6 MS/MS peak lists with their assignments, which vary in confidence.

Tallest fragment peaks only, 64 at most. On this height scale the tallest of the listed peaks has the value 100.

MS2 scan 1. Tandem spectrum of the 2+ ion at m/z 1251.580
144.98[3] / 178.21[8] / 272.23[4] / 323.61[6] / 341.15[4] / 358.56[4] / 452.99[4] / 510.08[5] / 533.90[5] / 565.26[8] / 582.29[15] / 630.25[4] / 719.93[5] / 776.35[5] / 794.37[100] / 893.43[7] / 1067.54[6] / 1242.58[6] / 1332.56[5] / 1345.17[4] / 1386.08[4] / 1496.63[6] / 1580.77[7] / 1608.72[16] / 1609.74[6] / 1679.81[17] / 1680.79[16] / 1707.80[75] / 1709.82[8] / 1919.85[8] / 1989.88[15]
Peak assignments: 794.37 [y(7)], 1707.80 [b(14)], 1608.72 [b(13)], 582.29 [y(5)], 565.26 [y(5)-NH3], 1919.85 [b(16)], 893.43 [y(8)], 1242.58 [precursor-NH3++], 1332.56 [b(11)], 776.35 [y(7)-H2O], 341.15 [internal-PDQ]
Putative peptide: LLEDEQDRDMSYIVPDQGSYK picked at isotope +1 (low, 60%) or something unlisted (low, 40%)

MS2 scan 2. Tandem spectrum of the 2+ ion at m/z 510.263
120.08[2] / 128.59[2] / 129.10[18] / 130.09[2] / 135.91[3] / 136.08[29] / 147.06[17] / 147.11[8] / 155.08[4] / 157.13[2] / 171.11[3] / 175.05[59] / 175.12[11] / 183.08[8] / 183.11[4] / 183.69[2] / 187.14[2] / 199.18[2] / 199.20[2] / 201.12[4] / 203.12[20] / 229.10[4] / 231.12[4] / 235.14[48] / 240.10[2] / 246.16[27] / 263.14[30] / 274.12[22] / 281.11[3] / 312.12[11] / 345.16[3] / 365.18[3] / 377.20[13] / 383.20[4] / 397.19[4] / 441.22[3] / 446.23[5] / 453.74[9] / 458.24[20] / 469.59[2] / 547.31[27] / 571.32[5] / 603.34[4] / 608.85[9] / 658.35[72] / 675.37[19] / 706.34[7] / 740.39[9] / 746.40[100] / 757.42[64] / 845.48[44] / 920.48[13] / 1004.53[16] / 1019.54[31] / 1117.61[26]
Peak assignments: 746.40 [y(7)], 175.05 [b(1)], 845.48 [y(8)], 547.31 [y(5)], 274.12 [b(2)], 675.37 [y(6)], 129.10 [y(1)-H2O], 147.06 [a(1)], 377.20 [y(3)], 147.11 [y(1)], 345.16 [b(3)], 171.11 [internal-VA], 130.09 [y(1)-NH3]
Putative peptide: [Carbamyl]-MVAQGLTEK (fairly high, 90%)
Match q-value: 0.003

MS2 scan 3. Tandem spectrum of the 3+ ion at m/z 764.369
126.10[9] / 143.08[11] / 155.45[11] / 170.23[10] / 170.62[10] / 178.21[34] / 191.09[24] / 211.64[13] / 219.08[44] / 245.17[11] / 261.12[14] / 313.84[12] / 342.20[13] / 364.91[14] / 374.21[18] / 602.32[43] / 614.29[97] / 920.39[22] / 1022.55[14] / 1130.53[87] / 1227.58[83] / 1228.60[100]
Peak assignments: 614.29 [y(11)++], 1130.53 [y(10)], 1227.58 [y(11)], 219.08 [b(2)], 602.32 [internal-PYLLD], 191.09 [a(2)], 920.39 [y(8)], 374.21 [internal-PYL], 261.12 [internal-PY]
Putative peptide: SMMPYLLDLPPLDN[Deamidated]NDNTVK (very low, 20%) or SMMPYLLDLPPLDNN[Deamidated]DNTVK (very low, 20%) or SMMPYLLDLPPLDNNDN[Deamidated]TVK (very low, 20%) or something unlisted (low, 40%)
Too few site-determining ions to place the modification firmly.

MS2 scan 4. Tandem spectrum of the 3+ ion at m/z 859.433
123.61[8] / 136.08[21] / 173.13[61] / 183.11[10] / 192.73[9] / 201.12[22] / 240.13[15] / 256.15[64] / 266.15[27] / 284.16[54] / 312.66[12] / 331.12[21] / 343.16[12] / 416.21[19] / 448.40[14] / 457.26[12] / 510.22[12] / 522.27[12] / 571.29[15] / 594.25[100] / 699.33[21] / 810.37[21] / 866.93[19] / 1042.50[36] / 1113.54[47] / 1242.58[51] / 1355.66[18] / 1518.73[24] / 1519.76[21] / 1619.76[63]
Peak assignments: 1619.76 [y(14)], 173.13 [a(2)], 284.16 [b(3)-H2O], 1242.58 [y(11)], 1113.54 [y(10)], 1042.50 [y(9)], 1518.73 [y(13)], 201.12 [b(2)], 810.37 [y(14)++], 136.08 [imm. Y], 699.33 [y(6)], 331.12 [internal-TDN], 416.21 [y(4)-H2O], 866.93 [y(15)++], 1355.66 [y(12)], 571.29 [y(5)], 343.16 [internal-DNL], 183.11 [b(2)-H2O]
Putative peptide: LSTVTDNLITYLEASQQQHN[Deamidated]ATK (medium, 80%) or something unlisted (very low, 20%)

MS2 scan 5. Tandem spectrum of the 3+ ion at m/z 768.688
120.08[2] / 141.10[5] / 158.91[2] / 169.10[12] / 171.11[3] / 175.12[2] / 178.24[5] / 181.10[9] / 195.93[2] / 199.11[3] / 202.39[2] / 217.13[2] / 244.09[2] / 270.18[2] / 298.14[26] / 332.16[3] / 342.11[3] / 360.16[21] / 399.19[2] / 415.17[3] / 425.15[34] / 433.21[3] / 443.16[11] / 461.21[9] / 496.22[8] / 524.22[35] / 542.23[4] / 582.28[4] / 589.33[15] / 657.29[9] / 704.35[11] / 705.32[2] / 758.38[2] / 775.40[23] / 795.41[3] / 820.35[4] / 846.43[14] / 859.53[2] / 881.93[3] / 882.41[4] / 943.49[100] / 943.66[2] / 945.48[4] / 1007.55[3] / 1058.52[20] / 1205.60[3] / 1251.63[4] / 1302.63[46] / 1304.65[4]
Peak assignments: 943.49 [y(9)], 1302.63 [y(12)], 524.22 [b(5)-H2O], 425.15 [b(4)-H2O], 298.14 [internal-PAE], 775.40 [y(7)], 360.16 [internal-PFD], 1058.52 [y(10)], 589.33 [y(5)], 846.43 [y(8)], 169.10 [internal-PA], 704.35 [y(6)], 443.16 [b(4)], 181.10 [internal-TP-H2O], 461.21 [internal-YPAE], 657.29 [internal-PAEPFD], 141.10 [internal-PA-CO], 542.23 [b(5)], 1205.60 [y(11)], 332.16 [internal-YPA], 342.11 [b(3)], 881.93 [y(16)++], 199.11 [internal-TP], 171.11 [internal-TP-CO], 415.17 [a(4)], 120.08 [imm. F], 758.38 [y(7)-NH3], 175.12 [y(1)]
Putative peptide: C[Pyro-carbamidomethyl]TPTVYPAEPFDPAADAETLR (medium, 70%) or something unlisted (very low, 30%)

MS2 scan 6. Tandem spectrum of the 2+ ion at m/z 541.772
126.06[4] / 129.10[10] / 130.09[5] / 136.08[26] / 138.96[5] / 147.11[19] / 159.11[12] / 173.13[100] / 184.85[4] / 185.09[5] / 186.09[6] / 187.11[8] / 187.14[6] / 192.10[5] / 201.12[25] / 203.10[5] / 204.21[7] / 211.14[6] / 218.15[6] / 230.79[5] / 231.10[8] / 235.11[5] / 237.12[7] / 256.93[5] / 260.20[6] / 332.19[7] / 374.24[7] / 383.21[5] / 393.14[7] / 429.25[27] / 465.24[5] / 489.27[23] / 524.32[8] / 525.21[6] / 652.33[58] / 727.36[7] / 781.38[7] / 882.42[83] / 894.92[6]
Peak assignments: 173.13 [a(2)], 882.42 [y(7)], 652.33 [y(5)], 136.08 [imm. Y], 201.12 [b(2)], 489.27 [y(4)], 147.11 [y(1)], 129.10 [y(1)-H2O], 393.14 [internal-YN[Deamidated]N], 781.38 [y(6)], 374.24 [y(3)], 260.20 [y(2)], 130.09 [y(1)-NH3]
Putative peptide: SLTEYN[Deamidated]NLK (fairly high, 90%) or SLTEYNN[Deamidated]LK (very low, 5%)
Too few site-determining ions to place the modification firmly.
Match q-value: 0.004

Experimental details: The study covers Spodoptera frugiperda and Trichoplusia ni. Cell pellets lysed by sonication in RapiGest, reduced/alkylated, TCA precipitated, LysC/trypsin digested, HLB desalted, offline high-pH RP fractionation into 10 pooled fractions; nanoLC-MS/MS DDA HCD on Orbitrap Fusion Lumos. enzyme=trypsin. Processing: isotope clusters collapsed and converted to charge 1; other peaks left as measured.